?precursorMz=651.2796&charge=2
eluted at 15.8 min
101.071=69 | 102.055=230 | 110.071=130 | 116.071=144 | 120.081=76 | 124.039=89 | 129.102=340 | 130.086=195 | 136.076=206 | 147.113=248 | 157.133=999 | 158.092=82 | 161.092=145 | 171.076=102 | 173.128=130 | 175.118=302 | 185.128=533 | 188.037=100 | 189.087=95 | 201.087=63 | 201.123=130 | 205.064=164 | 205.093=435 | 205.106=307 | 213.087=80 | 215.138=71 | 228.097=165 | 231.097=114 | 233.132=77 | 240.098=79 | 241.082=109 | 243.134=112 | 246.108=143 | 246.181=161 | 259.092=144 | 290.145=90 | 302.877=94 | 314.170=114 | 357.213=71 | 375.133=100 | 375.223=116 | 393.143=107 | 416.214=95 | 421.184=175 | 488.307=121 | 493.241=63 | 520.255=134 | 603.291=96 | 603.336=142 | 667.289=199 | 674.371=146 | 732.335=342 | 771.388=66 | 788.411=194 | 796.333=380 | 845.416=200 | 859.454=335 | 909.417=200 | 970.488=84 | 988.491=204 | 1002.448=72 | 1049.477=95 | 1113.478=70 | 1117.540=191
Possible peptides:
1. STGM[Oxidation]IEM[Oxidation]VMDR | 99%
Precursor mass error: -1.2 ppm
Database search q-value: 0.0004
Taxon: Mus musculus
Annotation: 175.12 (y1+ +R), 290.15 (y2+ +D), 421.18 (y3+ +M), 520.26 (y4+ +V), 667.29 (y5+ +M[Oxidation]), 796.33 (y6+ +E), 909.42 (y7+ +I), 1113.48 (y9+ +GM[Oxidation]), 189.09 (b2+ +ST), 246.11 (b3+ +G), 393.14 (b4+ +M[Oxidation]), 158.09 (y1-NH3+), 603.29 (y5-CH4SO+), 732.34 (y6-CH4SO+), 845.42 (y7-CH4SO+), 1049.48 (y9-CH4SO+), 171.08 (b2-H2O+), 228.10 (b3-H2O+), 375.13 (b4-H2O+), 161.09 (a2+), 102.06 (imm E)

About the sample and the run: Sampled organism(s): Mus musculus. Recorded for this sample: treatment: IgG control pull-down. Proteins were subjected to digestion with trypsin. Mass spectrometer Q Exactive, fragmentation HCD.